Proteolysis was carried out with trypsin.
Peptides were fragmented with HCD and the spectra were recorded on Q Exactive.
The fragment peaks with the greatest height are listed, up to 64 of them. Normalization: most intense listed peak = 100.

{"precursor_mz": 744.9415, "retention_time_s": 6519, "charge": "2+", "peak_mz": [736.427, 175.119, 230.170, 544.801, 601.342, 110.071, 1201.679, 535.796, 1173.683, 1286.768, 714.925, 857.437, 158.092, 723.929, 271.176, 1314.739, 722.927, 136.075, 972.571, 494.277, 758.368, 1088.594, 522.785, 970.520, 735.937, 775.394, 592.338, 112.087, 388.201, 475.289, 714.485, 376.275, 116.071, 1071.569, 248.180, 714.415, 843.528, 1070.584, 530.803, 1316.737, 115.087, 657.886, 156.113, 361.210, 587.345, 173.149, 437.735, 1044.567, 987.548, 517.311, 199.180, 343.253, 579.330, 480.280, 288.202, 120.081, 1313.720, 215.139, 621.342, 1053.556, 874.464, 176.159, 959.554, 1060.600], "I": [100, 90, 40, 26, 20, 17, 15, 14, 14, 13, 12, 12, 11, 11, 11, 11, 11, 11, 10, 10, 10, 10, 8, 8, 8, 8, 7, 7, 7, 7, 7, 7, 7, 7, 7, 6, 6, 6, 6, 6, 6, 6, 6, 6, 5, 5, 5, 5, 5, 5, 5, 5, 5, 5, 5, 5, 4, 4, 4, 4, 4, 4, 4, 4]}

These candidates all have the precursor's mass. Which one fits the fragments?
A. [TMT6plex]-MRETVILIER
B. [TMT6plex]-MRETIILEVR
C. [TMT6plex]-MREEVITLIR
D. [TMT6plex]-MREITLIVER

C fits best. How many b and y ions match? 8 for A, 6 for B, 17 for C and 6 for D.

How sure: very high
Identified fragments: 175.119 (y1), 288.202 (y2), 714.485 (y6), 843.528 (y7), 972.571 (y8), 361.210 (b1), 517.311 (b2), 775.394 (b4), 874.464 (b5), 437.735 (b5^2), 987.548 (b6), 494.277 (b6^2), 1088.594 (b7), 544.801 (b7^2), 1201.679 (b8), 601.342 (b8^2), 657.886 (b9^2), 158.092 (y1-NH3), 271.176 (y2-NH3), 758.368 (b4-NH3), 857.437 (b5-NH3), 970.520 (b6-NH3), 1070.584 (b7-H2O), 1071.569 (b7-NH3), 535.796 (b7-H2O^2), 592.338 (b8-H2O^2), 959.554 (a6), 1060.600 (a7), 1173.683 (a8), 735.937 (p-H2O^2), 736.427 (p-NH3^2), 215.139 (IT internal), 112.087 (imm(R-NH3)), 230.170 (tag ion)